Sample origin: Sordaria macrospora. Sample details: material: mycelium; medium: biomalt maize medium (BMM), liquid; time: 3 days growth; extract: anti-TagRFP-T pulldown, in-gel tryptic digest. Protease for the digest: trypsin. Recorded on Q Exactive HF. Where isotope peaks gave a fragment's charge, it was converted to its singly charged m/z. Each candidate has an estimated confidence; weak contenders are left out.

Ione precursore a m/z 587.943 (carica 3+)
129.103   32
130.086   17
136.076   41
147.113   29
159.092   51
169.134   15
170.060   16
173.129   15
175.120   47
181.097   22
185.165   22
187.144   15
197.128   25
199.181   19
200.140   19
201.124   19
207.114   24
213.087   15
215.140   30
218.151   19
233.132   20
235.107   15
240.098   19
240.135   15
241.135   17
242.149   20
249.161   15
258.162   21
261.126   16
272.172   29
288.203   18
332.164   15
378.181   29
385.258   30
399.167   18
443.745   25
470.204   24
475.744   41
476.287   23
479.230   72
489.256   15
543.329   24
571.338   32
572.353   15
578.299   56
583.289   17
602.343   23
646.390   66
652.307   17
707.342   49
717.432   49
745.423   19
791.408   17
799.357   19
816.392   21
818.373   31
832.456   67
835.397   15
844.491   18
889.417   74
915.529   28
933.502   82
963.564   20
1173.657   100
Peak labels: 147.11 y1, 218.15 y2, 378.18 y3, 479.23 y4, 578.30 y5, 707.34 y6, 835.40 y7, 583.29 b5, 799.36 b7, 129.10 y1-18, 130.09 y1-17, 200.14 y2-18, 201.12 y2-17, 818.37 y7-17, 652.31 b6-18, 399.17 int(PDW), 470.20 int(PDWA), 159.09 Imm-W
Potential peptides: {"LPDWASEQQEVTC(+57.02)AK": "confident, 99%"}
Modifications: carbamidomethylation on C13 | Molecular formula: C75H116N20O27S | Share of listed intensity explained: 29% | Cleavages seen: 9 of 14 | Protein: dolichyl-phosphate-mannose--protein mannosyltransferase (SMACR_06805, A0A8S8ZM15) | Position in protein: 524-538 | Organism: Sordaria macrospora | Neutral mass: 1760.807 Da | Residues the ladder does not order: L1-A5, S6-E7